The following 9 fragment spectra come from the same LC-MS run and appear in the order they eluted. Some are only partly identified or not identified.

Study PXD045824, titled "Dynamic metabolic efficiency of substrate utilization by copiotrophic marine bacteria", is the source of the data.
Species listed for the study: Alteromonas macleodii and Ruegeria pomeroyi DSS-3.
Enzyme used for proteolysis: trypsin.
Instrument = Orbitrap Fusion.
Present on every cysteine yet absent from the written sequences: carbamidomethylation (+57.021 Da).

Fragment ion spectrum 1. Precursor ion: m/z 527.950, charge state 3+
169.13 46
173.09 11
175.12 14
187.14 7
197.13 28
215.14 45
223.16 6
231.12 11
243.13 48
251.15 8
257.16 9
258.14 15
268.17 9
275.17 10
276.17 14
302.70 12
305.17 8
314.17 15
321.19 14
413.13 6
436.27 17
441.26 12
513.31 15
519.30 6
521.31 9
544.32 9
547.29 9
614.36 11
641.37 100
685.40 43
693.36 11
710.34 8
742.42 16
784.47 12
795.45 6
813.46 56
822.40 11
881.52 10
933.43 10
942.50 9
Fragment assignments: 275.17: y2 | 521.31: y4 | 693.36: y6 | 822.40: y7 | 436.27: b4 | 257.16: y2-H2O | 258.14: y2-NH3 | 933.43: y8-NH3 | 305.17: b3-H2O
Peptide call: GKHIPVQEGDFVQK
Posterior probability: 90%
Modifications: none; Elemental formula: C71H112N20O21; Explained intensity: 14%; Protein's organism: Ruegeria pomeroyi; Observed mass: 1580.828 Da; Order taken from the database: G1-I4, P5-Q7, G9-D10, F11-V12, Q13-K14
Another precursor seems to contribute: LEATPGQLAR, 2+, precursor 528.30. Ions: 175.12: y1 | 243.13: b2 | 314.17: b3 | 544.32: y5 | 641.37: y6 | 742.42: y7 | 813.46: y8 | 942.50: y9

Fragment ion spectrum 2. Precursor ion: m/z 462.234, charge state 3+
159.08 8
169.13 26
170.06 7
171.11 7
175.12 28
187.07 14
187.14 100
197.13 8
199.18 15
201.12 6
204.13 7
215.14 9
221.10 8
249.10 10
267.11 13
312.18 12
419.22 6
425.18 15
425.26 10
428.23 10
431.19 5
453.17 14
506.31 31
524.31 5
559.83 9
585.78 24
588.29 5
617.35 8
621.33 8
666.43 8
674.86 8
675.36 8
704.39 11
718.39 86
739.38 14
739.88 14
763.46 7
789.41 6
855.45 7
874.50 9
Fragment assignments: 175.12: y1 | 506.31: y4 | 621.33: y5 | 718.39: y6 | 855.45: y7 | 428.23: y7^2+ | 585.78: y10^2+ | 215.14: b2 | 419.22: y7-H2O^2+ | 197.13: b2-H2O | 431.19: b8-H2O^2+ | 187.14: a2 | 159.08: int(GE-CO) | 171.11: int(LG) | 187.07: int(GE) | 249.10: int(EH-H2O) | 267.11: int(EH) | 453.17: int(GEEH)
Peptide call: TLGEEHPDFAIR
Posterior probability: 99%
Modifications: none; Elemental formula: C61H93N17O20; Explained intensity: 64%; Protein's organism: Ruegeria pomeroyi; Observed mass: 1383.680 Da; Order taken from the database: T1-L2, G3-E5, F9-I11

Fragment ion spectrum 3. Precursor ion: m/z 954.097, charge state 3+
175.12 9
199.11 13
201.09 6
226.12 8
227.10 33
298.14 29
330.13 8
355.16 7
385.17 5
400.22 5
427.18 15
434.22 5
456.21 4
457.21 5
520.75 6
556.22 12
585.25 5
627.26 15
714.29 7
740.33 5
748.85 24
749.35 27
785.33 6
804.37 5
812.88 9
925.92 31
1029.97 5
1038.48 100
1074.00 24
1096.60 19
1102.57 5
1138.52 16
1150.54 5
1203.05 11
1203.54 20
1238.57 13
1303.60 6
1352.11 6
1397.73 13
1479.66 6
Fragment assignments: 175.12: y1 | 434.22: y3 | 520.75: y8^2+ | 748.85: y12^2+ | 812.88: y13^2+ | 925.92: y15^2+ | 1038.48: y17^2+ | 1074.00: y18^2+ | 1138.52: y19^2+ | 1203.05: y20^2+ | 1238.57: y21^2+ | 385.17: b4 | 456.21: b5 | 585.25: b6 | 714.29: b7 | 785.33: b8 | 1479.66: y12-NH3 | 740.33: y12-NH3^2+ | 804.37: y13-NH3^2+ | 1029.97: y17-NH3^2+ | 199.11: int(PE-CO) | 201.09: int(EA) | 226.12: int(PQ) | 227.10: int(PE) | 298.14: int(PEA) | 330.13: int(EAE) | 355.16: int(QPE) | 427.18: int(PEAE) | 457.21: int(PPFD) | 556.22: int(PEAEE) | 627.26: int(PEAEEA) | 749.35: y12^2+ isotope | 1203.54: y20^2+ isotope
Peptide call: ASPEAEEAPQPEQPPFDASRYECVR
Posterior probability: 90%
Modifications: only the fixed ones; Elemental formula: C122H182N34O44S; Explained intensity: 89%; Protein's organism: Ruegeria pomeroyi; Observed mass: 2859.269 Da; Order taken from the database: A1-E4, P9-Q10, P11-E12, P14-D17, A18-E22, C23-V24

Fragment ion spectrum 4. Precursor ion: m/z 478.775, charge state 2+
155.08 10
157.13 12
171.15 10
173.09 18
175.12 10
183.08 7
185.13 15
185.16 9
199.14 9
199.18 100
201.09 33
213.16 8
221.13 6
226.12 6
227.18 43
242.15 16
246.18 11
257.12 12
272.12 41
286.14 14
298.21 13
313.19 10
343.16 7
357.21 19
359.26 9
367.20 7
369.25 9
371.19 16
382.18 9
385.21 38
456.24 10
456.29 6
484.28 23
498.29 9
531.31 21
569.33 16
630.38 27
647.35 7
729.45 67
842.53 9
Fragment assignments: 201.09: b2 | 272.12: b3 | 385.21: b4 | 498.29: b5 | 569.33: b6 | 257.12: y3-H2O | 371.19: y4-NH3 | 183.08: b2-H2O | 367.20: b4-H2O | 173.09: a2 | 357.21: a4 | 298.21: int(AIL) | 313.19: int(ALQ) | 369.25: int(AILA)
Peptide call: AEAILALQAG
Posterior probability: 99%
Modifications: none; Elemental formula: C42H73N11O14; Explained intensity: 34%; Protein's organism: Ruegeria pomeroyi; Observed mass: 955.535 Da; Order taken from the database: A1-E2, L7-G10
Another precursor seems to contribute: IIVVGDLVK, 2+, precursor 478.31. Ions: 227.18: b2 | 246.18: y2 | 359.26: y3 | 531.31: y5 | 630.38: y6 | 729.45: y7 | 842.53: y8

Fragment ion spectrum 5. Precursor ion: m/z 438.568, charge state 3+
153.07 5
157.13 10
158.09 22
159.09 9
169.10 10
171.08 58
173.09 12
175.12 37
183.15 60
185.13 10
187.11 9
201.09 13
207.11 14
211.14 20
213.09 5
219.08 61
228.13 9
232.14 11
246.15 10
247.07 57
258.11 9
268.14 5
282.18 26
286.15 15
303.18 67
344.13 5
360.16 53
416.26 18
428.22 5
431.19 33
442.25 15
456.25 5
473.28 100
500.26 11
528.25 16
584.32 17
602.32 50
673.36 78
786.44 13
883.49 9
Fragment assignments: 175.12: y1 | 246.15: y2 | 303.18: y3 | 416.26: y4 | 473.28: y5 | 602.32: y6 | 673.36: y7 | 786.44: y8 | 883.49: y9 | 442.25: y9^2+ | 247.07: b2 | 360.16: b3 | 431.19: b4 | 528.25: b5 | 158.09: y1-NH3 | 286.15: y3-NH3 | 456.25: y5-NH3 | 584.32: y6-H2O | 219.08: a2 | 500.26: a5 | 157.13: int(LA-CO) | 169.10: int(AP) | 173.09: int(AE-CO) | 183.15: int(PI-CO) | 185.13: int(LA) | 201.09: int(AE) | 211.14: int(PI) | 228.13: int(GLG) | 258.11: int(AEG) | 282.18: int(LAP)
Peptide call: DMLAPIAEGLGAR
Posterior probability: 99%
Modifications: none; Elemental formula: C56H96N16O18S; Explained intensity: 87%; Protein's organism: Ruegeria pomeroyi; Observed mass: 1312.682 Da; Order taken from the database: D1-M2

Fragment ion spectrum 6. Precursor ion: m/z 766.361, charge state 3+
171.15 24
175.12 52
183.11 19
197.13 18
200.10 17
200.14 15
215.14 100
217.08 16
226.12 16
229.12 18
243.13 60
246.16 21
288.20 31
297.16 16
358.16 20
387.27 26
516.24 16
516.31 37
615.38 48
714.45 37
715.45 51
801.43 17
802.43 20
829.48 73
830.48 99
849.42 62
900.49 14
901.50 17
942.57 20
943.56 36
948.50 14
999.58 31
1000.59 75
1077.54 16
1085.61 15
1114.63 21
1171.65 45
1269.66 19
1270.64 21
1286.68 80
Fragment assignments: 849.42: y7 | 948.50: y8 | 1077.54: y9
Peptide call: QTCDSTIVSEVEVPQAGWYK
Posterior probability: 60%
Alternative assignments: none of these (40%)
Observed mass: 2296.061 Da

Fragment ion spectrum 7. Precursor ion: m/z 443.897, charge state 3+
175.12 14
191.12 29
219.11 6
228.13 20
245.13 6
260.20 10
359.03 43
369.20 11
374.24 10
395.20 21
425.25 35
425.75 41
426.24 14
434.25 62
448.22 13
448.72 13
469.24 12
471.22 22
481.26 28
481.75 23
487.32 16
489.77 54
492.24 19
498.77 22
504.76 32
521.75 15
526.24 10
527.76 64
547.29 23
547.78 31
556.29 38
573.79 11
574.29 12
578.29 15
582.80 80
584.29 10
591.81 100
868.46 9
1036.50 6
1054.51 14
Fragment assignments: 175.12: y1 | 492.24: b9^2+ | 1054.51: b10 | 527.76: b10^2+ | 578.29: b11^2+ | 471.22: y8-H2O^2+ | 1036.50: b10-H2O
Peptide call: TVIGDPRDEATR
Posterior probability: 70%
Alternative assignments: none of these (30%)
Observed mass: 1328.669 Da

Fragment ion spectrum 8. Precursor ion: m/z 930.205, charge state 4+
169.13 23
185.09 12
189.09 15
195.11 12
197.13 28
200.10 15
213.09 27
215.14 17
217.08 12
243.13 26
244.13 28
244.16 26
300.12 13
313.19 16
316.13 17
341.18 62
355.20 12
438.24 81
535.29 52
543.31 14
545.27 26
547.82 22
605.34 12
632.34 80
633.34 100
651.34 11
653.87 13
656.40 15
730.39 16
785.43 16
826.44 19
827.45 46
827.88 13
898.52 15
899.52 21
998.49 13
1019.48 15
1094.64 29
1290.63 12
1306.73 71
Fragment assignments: 244.16: y2 | 543.31: y5 | 656.40: y6 | 785.43: y7 | 898.52: y8 | 1094.64: y10 | 547.82: y10^2+ | 605.34: y11^2+ | 1306.73: y12 | 653.87: y12^2+ | 217.08: b2 | 355.20: y3-H2O | 300.12: b3-H2O | 189.09: a2 | 341.18: int(KDP) | 651.34: int(PDPVIE)
Peptide call: DTTTGDTLCDAKDPVVLETMTFPDPVIEIAVEPK
Posterior probability: 90%
Modifications: only the fixed ones; Elemental formula: C162H261N37O58S2; Explained intensity: 33%; Protein's organism: Ruegeria pomeroyi; Observed mass: 3716.791 Da; Order taken from the database: D1-T2, T3-F22, P25-V26, A30-E32, P33-K34

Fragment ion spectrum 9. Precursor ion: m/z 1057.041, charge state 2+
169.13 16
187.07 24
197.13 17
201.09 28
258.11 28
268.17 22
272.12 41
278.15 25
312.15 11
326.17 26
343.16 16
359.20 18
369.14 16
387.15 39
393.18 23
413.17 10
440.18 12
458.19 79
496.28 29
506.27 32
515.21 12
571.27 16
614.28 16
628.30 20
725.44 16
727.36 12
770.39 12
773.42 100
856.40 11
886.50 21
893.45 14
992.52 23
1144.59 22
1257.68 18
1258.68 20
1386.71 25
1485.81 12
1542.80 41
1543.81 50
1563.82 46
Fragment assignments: 278.15: y2 | 393.18: y3 | 506.27: y4 | 773.42: y7 | 886.50: y8 | 1144.59: y10 | 1257.68: y11 | 1386.71: y12 | 1542.80: y14 | 187.07: b2 | 258.11: b3 | 387.15: b4 | 458.19: b5 | 571.27: b6 | 628.30: b7 | 727.36: b8 | 856.40: b9 | 369.14: b4-H2O | 440.18: b5-H2O | 201.09: int(AE) | 268.17: int(PAV) | 272.12: int(AAE) | 343.16: int(AAEA) | 496.28: int(PAVID) | 1258.68: y11 isotope | 1543.81: y14 isotope
Peptide call: DAAEAIGVEIEELPAVIDMK
Posterior probability: 99%
Modifications: none; Elemental formula: C92H153N21O33S; Explained intensity: 76%; Protein's organism: Ruegeria pomeroyi; Observed mass: 2112.067 Da; Order taken from the database: D1-A2, P14-V16, M19-K20